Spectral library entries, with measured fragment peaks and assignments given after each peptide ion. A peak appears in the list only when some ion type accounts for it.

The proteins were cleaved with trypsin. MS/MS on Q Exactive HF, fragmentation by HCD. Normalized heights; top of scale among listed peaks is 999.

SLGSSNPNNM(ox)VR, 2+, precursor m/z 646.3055
145.0605	92 [internal-GS]
158.0921	26 [y1-NH3]
171.1130	26 [internal-LG]
173.1283	999 [a2]
175.1189	154 [y1]
201.1232	308 [b2]
202.0820	59 [internal-SN]
240.1327	24 [b3-H2O]
258.1445	157 [b3]
274.1866	45 [y2]
327.1665	35 [b4-H2O]
345.1769	31 [b4]
414.1945	27 [b5-H2O]
421.2210	26 [y3]
535.2650	33 [y4]
649.3087	48 [y5]
682.3633	275 [y6-CH4SO]
746.3609	449 [y6]
860.4016	65 [y7]
883.4399	78 [y8-CH4SO]
947.4347	71 [y8]
1027.4904	166 [y10-CH4SO]
1034.4742	26 [y9]
1091.4847	127 [y10]
Probability correct: 99%

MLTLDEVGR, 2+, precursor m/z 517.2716
158.0946	82 [y1-NH3]
175.1190	260 [y1]
217.1369	999 [a2]
245.1319	182 [b2]
331.2102	90 [y3]
460.2524	134 [y4]
575.2778	208 [y5]
688.3603	135 [y6]
789.4108	509 [y7]
902.5020	86 [y8]
Probability correct: 99%

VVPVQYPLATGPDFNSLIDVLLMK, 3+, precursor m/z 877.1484
120.0807	769 [imm. F]
127.0864	114 [internal-GP-CO]
129.1022	173 [y1-H2O]
130.0863	155 [y1-NH3]
136.0756	162 [imm. Y]
147.1128	360 [y1]
155.0811	145 [internal-GP]
169.1335	400 [internal-VP-CO]
171.1491	824 [a2]
183.1492	161 [internal-PL-CO]
197.1285	282 [internal-VP]
199.1443	320 [b2]
211.1448	133 [internal-PL]
213.0869	340 [internal-PD]
264.1344	81 [internal-QY-CO]
270.1089	279 [internal-GPD]
278.1536	371 [y2]
282.1814	148 [internal-PLA]
292.1287	88 [internal-QY]
325.1873	999 [internal-PVQ]
328.1876	150 [internal-IDV]
371.1562	121 [internal-TGPD]
389.1820	93 [internal-QYP]
391.2412	266 [y3]
441.2706	173 [internal-LIDV]
488.2506	477 [internal-PVQY]
504.3239	246 [y4]
585.3081	96 [internal-PVQYP]
603.3928	164 [y5]
686.3927	114 [b6]
698.3873	199 [internal-PVQYPL]
718.4180	317 [y6]
831.5013	356 [y7]
944.5872	181 [y8]
1031.6157	231 [y9]
1145.6594	166 [y10]
Probability correct: 99%